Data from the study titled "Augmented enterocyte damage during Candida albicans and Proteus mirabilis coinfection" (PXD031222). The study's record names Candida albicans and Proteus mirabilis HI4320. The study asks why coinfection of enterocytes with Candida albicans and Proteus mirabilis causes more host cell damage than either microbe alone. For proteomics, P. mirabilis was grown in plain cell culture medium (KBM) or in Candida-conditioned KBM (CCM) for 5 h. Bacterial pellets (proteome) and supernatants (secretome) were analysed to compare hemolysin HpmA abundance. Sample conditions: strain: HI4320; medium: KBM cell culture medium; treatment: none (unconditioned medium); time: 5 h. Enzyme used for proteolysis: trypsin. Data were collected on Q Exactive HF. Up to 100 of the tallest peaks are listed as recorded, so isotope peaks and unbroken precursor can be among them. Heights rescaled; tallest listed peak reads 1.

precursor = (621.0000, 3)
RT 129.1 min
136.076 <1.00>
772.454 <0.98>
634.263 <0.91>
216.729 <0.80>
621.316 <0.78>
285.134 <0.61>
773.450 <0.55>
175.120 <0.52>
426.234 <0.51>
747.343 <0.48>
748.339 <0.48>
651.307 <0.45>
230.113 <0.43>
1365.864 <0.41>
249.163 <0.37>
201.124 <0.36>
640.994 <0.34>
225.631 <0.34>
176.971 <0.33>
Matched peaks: 136.076 Y immonium; 201.124 int(SI); 230.113 int(TQ); 285.134 b2; 426.234 int(QIPS); 634.263 b5; 747.343 b6; 772.454 y7; 773.450 y7 isotope
Suggested sequence: FHADYLTQIPSIQSIK, probability 90%
Theoretical neutral mass: 1859.9781 Da
Share of listed intensity explained: 55%
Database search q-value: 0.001
From protein: AsnC-family transcriptional regulator (PMI1431, B4EX66)
Protein positions: 123-138
Species: Proteus mirabilis
Neutral mass: 1859.978 Da